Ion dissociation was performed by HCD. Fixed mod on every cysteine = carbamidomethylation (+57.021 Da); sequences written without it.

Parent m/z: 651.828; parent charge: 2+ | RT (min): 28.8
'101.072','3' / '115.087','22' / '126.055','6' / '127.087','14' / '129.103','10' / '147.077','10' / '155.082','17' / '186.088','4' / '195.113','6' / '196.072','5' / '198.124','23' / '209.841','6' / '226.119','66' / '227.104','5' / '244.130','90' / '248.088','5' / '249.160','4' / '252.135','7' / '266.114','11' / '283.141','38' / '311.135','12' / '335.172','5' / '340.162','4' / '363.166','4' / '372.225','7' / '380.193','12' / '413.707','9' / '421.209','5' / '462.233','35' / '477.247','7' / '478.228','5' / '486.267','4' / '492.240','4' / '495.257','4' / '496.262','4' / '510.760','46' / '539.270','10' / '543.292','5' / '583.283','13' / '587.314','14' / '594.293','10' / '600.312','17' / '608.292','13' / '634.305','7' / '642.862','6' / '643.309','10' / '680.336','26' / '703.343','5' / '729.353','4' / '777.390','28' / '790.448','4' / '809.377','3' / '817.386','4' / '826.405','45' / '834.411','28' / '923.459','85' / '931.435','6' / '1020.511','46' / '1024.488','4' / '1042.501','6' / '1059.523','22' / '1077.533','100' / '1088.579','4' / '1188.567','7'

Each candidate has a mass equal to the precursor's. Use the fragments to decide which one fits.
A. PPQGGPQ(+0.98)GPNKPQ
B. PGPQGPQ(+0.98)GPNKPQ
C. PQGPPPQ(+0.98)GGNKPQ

Final answer: C, PQGPPPQ(+0.98)GGNKPQ.

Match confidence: 0.99
Fragment ions: 101.072 imm(Q); 127.087 int(GP-CO); 147.077 y1+; 155.082 int(GP); 186.088 int(QG); 195.113 int(PP); 198.124 a2+; 226.119 b2+; 227.104 y2-NH3+; 244.130 y2+; 252.135 int(GPP); 266.114 b3-NH3+; 283.141 b3+; 363.166 b4-NH3+; 372.225 y3+; 380.193 b4+; 413.707 y8++; 421.209 int(PPPQ(+0.98)); 462.233 y9++; 477.247 b5+; 478.228 int(PPPQ(+0.98)G); 486.267 y4+; 510.760 y10++; 539.270 y11++; 543.292 y5+; 583.283 y6-NH3+; 600.312 y6+; 643.309 prec-NH3++; 703.343 b7+; 729.353 y7+; 809.377 y8-NH3+; 817.386 b9+; 826.405 y8+; 923.459 y9+; 931.435 b10+; 1020.511 y10+; 1042.501 b11-NH3+; 1059.523 b11+; 1077.533 y11+; 1188.567 y12-NH3+